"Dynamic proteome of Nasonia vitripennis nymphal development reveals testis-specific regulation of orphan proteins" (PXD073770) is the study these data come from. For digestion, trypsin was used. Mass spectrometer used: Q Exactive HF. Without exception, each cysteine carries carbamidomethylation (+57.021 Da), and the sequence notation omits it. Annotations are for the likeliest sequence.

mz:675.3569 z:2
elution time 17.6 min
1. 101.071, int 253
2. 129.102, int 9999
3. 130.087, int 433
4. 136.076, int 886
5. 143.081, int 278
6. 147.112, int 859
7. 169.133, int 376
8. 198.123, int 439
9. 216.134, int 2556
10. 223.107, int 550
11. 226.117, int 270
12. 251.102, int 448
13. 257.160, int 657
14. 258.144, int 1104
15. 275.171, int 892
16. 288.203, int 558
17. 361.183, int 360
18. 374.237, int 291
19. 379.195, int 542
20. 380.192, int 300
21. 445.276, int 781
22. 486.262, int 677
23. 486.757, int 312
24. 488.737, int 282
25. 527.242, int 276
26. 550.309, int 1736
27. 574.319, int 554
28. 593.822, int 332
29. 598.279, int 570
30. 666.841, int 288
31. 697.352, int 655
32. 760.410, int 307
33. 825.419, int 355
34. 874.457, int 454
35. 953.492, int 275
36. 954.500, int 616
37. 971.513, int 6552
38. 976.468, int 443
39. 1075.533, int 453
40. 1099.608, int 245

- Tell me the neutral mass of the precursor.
  That works out to 1348.699 Da: (m/z − 1.00728) × 2.

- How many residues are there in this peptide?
  Residues: 12.

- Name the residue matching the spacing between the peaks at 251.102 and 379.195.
  The observed gap, 128.093, agrees with the residue mass of lysine (K), 128.095.

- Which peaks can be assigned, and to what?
  147.112 is y1 +K | 275.171 is y2 +Q | 374.237 is y3 +V | 445.276 is y4 +A | 574.319 is y5 +E | 760.410 is y7 +SV | 874.457 is y8 +N | 971.513 is y9 +P | 486.262 is y9^2 | 1099.608 is y10 +K | 550.309 is y10^2 | 593.822 is y11^2 +S | 251.102 is b2 +YS | 379.195 is b3 +K | 976.468 is b9 | 488.737 is b9^2 | 1075.533 is b10 +V | 129.102 is y1-H2O | 130.087 is y1-NH3 | 257.160 is y2-H2O | 258.144 is y2-NH3 | 953.492 is y9-H2O | 954.500 is y9-NH3 | 361.183 is b3-H2O | 380.192 is b7-NH3^2 | 223.107 is a2 | 666.841 is prec-NH3^2 | 198.123 is int(SK-H2O) | 216.134 is int(SK) | 527.242 is int(PNSVE) | 598.279 is int(PNSVEA) | 101.071 is imm Q | 136.076 is imm Y

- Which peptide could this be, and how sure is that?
  YSKPNSVEAVQK
Estimated confidence: 99%

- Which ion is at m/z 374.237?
  Peak at m/z 374.237, assigned y3: the last 3 residues (VQK), charge 1+.

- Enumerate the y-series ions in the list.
  y1, y2, y3, y4, y5, y7, y8, y9, y10 and y11.

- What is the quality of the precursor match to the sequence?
  The error is +0.4 ppm, given a calculated m/z of 675.3566.